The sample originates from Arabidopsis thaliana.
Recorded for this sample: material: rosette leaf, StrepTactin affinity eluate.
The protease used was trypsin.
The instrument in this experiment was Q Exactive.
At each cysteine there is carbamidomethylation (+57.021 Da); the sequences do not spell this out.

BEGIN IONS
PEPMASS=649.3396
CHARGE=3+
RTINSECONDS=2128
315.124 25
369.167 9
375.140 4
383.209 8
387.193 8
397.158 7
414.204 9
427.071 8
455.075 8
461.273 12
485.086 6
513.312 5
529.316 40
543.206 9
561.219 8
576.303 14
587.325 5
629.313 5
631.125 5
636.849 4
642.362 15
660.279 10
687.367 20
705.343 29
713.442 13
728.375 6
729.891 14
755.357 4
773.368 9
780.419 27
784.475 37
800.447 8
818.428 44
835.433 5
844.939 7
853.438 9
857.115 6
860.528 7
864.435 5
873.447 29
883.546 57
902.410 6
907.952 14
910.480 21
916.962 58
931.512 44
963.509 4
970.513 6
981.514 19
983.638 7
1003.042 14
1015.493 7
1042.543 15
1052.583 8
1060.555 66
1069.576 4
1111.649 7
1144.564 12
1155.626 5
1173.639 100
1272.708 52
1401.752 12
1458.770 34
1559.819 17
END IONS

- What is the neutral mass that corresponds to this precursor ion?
  In daltons, 1944.997, from (m/z − 1.00728) × 3.

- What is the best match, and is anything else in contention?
  ISGETGEVLELLEDKEGK, probability 0.99

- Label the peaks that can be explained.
  y10 1173.639, y9 1060.555, y17(2+) 916.962, y11 1272.708, y8 931.512, y7 818.428, y13 1458.770, y16(2+) 873.447, y6 705.343, y14(2+) 780.419, y14 1559.819, y9-H2O 1042.543, y17-H2O(2+) 907.952, y13(2+) 729.891, y5 576.303, y12 1401.752, y4 461.273, b8 773.368, b4 387.193, b10 1015.493, y15(2+) 844.939, y10-H2O 1155.626, y16-H2O(2+) 864.435, y10(2+) 587.325, b8-H2O 755.357

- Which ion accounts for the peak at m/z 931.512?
  That peak, m/z 931.512, is y8: the last 8 residues (LLEDKEGK), charge 1+.

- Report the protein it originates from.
  Protein STRICTOSIDINE SYNTHASE-LIKE 9 (SSL9, Q9M1J6), residues 321 to 338 (other genes whose proteins hold it: 1).